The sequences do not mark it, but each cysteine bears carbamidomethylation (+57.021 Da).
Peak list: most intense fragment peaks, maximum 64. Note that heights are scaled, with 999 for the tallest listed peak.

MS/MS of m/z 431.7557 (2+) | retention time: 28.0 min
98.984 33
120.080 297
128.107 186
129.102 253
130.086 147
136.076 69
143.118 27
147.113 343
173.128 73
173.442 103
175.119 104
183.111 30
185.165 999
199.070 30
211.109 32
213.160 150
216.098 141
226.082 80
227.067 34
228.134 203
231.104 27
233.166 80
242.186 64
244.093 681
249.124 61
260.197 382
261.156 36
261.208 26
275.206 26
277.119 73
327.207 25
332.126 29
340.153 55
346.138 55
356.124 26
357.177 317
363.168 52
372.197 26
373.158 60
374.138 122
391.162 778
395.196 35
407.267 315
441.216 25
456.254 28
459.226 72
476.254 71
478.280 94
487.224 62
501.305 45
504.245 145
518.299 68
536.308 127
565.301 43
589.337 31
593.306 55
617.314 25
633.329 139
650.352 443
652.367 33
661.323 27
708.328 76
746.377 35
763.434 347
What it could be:
1) VLNEFLK [99%]
Mods: none
Elemental formula: C41H67N9O11
Monoisotopic mass: 861.4960 Da
Precursor mass error: +1.0 ppm
Bond coverage: 6 of 6
Source protein: ROK family protein (xylR, D5RDU4)
Protein positions: 88-94
Taxon: Fusobacterium nucleatum
Fragment matches: 120.080 -> immonium F | 129.102 -> y1-H2O | 130.086 -> y1-NH3 | 147.113 -> y1 | 185.165 -> a2 | 213.160 -> b2 | 216.098 -> internal NE-CO | 226.082 -> internal NE-H2O | 228.134 -> internal LN | 242.186 -> y2-H2O | 244.093 -> internal NE | 249.124 -> internal EF-CO | 260.197 -> y2 | 277.119 -> internal EF | 327.207 -> b3 | 357.177 -> internal LNE | 391.162 -> internal NEF | 407.267 -> y3 | 504.245 -> internal LNEF | 518.299 -> y4-H2O | 536.308 -> y4 | 633.329 -> y5-NH3 | 650.352 -> y5 | 763.434 -> y6

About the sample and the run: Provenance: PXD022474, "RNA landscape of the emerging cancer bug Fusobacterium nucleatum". This one is from Fusobacterium nucleatum subsp. nucleatum ATCC 23726. Experimental condition: strain: ATCC 23726. Peptides were generated by digestion with trypsin. The peptide ions were fragmented by HCD; the mass spectrometer was Orbitrap Fusion.